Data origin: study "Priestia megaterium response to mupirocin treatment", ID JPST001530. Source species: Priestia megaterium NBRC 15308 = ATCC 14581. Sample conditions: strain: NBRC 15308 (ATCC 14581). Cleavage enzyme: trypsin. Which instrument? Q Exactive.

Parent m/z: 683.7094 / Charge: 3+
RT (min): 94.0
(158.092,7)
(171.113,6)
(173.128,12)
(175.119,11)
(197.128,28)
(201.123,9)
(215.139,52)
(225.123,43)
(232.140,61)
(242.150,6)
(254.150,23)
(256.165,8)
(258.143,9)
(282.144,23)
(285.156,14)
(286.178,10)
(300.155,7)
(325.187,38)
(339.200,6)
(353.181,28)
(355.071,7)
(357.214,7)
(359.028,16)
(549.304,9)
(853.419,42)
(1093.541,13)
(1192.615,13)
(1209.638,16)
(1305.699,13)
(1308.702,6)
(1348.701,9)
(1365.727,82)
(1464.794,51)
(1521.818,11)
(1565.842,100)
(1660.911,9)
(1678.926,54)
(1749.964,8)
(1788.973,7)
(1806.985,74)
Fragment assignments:
mz,ion
175.12,y(1)
232.14,y(2)
853.42,y(7)
1209.64,y(10)
1308.70,y(11)
1365.73,y(12)
1464.79,y(13)
1565.84,y(14)
1678.93,y(15)
1749.96,y(16)
1806.99,y(17)
300.16,b(3)
158.09,y(1)-NH3
1093.54,y(9)-NH3
1192.62,y(10)-NH3
1348.70,y(12)-NH3
1660.91,y(15)-H2O
1788.97,y(17)-H2O
225.12,b(2)-H2O
282.14,b(3)-H2O
353.18,b(4)-H2O
215.14,a(2)
171.11,LG internal
173.13,TV-CO internal
201.12,TV internal
242.15,LGA internal
256.17,VGV internal
258.14,TVG internal
286.18,ALT internal
357.21,TVGV internal
Proposed sequence: ELGALTVGVVTRPFTFEGR
Probability correct: 99%
Mods: none | Monoisotopic mass: 2048.1055 Da | Bond coverage: 11 of 18 | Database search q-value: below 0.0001 | Organism: Priestia megaterium | Measured neutral mass: 2048.106 Da | Residues whose order the peaks leave open: E1-L2, V10-R12, P13-E17